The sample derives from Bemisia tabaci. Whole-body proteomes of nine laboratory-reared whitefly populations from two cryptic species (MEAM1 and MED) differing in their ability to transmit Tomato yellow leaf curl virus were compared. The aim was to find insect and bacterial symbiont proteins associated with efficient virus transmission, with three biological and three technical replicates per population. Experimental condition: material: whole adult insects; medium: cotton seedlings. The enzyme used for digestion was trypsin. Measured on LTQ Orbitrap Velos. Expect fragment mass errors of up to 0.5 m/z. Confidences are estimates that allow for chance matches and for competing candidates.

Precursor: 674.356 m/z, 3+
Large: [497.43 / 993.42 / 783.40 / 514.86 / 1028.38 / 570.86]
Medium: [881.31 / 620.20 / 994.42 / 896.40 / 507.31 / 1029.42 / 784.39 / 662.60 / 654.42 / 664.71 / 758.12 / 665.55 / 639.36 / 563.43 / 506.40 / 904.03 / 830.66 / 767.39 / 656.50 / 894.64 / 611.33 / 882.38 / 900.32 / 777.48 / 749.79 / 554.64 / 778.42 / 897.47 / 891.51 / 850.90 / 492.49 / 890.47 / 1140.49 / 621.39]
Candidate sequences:
#1 KYSQFINFPIYIWSSK (secure)
Modifications: none; Elemental formula: C100H141N21O24; Calculated monoisotopic mass: 2020.0458 Da; Protein: Heat shock protein 83 (BEMITA_LOCUS7799, A0A7S5HG21); Observed mass: 2020.046 Da
Ions assigned: 620.20 (y5+), 783.40 (y6+), 896.40 (y7+), 993.42 (y8+), 497.43 (y8++), 1140.49 (y9+), 570.86 (y9++), 654.42 (b5+), 767.39 (b6+), 881.31 (b7+), 1028.38 (b8+), 514.86 (b8++), 563.43 (b9++), 850.90 (b13++), 894.64 (b14++), 507.31 (y4+ or b4+), 758.12 (y12++ or b12++), 621.39 (y5+ isotope), 784.39 (y6+ isotope), 882.38 (b7+ isotope), 897.47 (y7+ isotope), 994.42 (y8+ isotope), 1029.42 (b8+ isotope)